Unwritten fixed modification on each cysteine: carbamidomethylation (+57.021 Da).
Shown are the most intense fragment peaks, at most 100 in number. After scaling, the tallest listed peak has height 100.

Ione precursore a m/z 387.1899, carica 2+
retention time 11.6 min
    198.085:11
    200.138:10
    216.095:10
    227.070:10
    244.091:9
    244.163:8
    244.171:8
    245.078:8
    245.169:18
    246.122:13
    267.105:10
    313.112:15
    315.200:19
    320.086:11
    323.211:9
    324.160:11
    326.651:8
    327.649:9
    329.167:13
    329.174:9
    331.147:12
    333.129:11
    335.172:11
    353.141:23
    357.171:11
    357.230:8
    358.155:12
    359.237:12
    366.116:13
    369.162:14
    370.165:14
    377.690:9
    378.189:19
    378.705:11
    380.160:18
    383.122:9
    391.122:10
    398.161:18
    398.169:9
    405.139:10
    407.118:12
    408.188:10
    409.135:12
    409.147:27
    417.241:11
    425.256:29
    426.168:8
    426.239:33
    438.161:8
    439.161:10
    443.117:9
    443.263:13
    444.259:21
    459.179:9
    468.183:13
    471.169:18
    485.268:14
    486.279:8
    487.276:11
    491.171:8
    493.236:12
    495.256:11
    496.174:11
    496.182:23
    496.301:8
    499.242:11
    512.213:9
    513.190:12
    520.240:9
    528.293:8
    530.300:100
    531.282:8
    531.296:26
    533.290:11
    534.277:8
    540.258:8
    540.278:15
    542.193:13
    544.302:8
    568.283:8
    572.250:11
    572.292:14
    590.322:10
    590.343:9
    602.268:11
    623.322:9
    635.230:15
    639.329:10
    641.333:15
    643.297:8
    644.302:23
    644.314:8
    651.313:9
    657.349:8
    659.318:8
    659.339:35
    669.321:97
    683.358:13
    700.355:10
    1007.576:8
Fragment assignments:
244.163,y2
315.200,y3
443.263,y4
530.300,y5
659.339,y6
244.091,b2
459.179,b4
426.239,y4-17
641.333,y6-18
227.070,b2-17
313.112,b3-18
512.213,b5-18
513.190,b5-17
216.095,a2
378.189,prec-18^2
Peptide: NESQAPK, 0.98
Modified residues: none
Calculated mass: 772.3715 Da
Backbone bonds with an ion: 5 of 6
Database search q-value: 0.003
Protein: Immunoglobulin G-binding protein A (spa, P38507)
Species: Staphylococcus aureus
Measured neutral mass: 772.365 Da
Termini: one end was not made by the enzyme
Stretches of unproven order: P6-K7

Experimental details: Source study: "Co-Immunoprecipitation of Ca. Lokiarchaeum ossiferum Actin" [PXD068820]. organism=Candidatus Lokiarchaeum ossiferum. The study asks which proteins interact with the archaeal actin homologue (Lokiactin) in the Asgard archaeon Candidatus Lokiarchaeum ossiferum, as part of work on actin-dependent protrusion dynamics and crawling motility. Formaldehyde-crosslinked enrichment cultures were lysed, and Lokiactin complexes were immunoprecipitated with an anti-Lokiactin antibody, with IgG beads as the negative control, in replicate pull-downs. The proteins had been digested by trypsin. Data acquired on timsTOF HT.